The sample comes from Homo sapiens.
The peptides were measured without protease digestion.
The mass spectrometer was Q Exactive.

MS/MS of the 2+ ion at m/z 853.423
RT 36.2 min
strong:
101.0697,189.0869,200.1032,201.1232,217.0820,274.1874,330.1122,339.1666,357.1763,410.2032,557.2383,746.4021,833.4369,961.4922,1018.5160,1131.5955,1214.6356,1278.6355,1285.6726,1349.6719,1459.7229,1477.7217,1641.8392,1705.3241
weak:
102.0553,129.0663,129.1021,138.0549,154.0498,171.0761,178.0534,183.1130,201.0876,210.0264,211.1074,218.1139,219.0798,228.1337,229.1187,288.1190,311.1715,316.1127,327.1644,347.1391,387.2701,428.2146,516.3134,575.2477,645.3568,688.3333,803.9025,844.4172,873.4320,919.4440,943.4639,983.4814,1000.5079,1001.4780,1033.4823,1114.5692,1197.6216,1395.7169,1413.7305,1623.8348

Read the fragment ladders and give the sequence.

The uncharged mass of the precursor at m/z 853.423 (2+) is 1704.831 Da.

y series | from C-terminus | start H2O + H+ (19.018):
y2 274.1874: +255.1696 = a gap that could be R + V
y3 387.2701: +113.0827 = L/I
y4 516.3134: +129.0433 = E
y5 645.3568: +129.0434 = E
y6 746.4021: +101.0453 = T
y7 833.4369: +87.0348 = S
y8 961.4922: +128.0553 = Q
y9 1018.5160: +57.0238 = G
y10 1131.5955: +113.0795 = L/I
y11 1278.6355: +147.0400 = M(+15.99)
y12 1349.6719: +71.0364 = A
y13 1477.7217: +128.0498 = Q
Gap from the last y ion to MH+: 228.12 = a gap that could be D + L/I, or E + V

Start at 1.007 (a proton) and follow the b series from the N-terminus:
b2 229.1187: +228.1114 = a gap that could be D + L/I, or E + V, or M + P
b3 357.1763: +128.0576 = Q
b4 428.2146: +71.0383 = A
b5 575.2477: +147.0331 = M(+15.99)
b6 688.3333: +113.0856 = L/I

Together the steps give <228.1114>QAM[+15.9949]LGQSTEEL<255.1696>, with each open stretch written as its mass. Mass does not tell L from I, so L stands for either.

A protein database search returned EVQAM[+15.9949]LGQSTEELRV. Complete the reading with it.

228.1114 = EV (calculated 228.111)
255.1696 = RV (calculated 255.170)
The peptide's calculated mass is 1704.835 Da.

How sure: secure, 99%
Fragment matches: [(101.0697, "immonium Q"), (102.0553, "a1"), (171.0761, "internal ST-18"), (189.0869, "internal ST"), (200.1032, "internal QA"), (201.1232, "a2"), (211.1074, "b2-18"), (219.0798, "internal AM[+15.9949]"), (228.1337, "internal VQ"), (229.1187, "b2"), (274.1874, "y2"), (339.1666, "b3-18"), (347.1391, "internal QAM[+15.9949]"), (357.1763, "b3"), (387.2701, "y3"), (410.2032, "b4-18"), (428.2146, "b4"), (516.3134, "y4"), (557.2383, "b5-18"), (575.2477, "b5"), (645.3568, "y5"), (688.3333, "b6"), (746.4021, "y6"), (833.4369, "y7"), (844.4172, "precursor-18^2"), (961.4922, "y8"), (1000.5079, "y9-18"), (1018.5160, "y9"), (1114.5692, "y10-17"), (1131.5955, "y10"), (1214.6356, "y11-64"), (1278.6355, "y11"), (1285.6726, "y12-64"), (1349.6719, "y12"), (1413.7305, "y13-64"), (1459.7229, "y13-18"), (1477.7217, "y13")]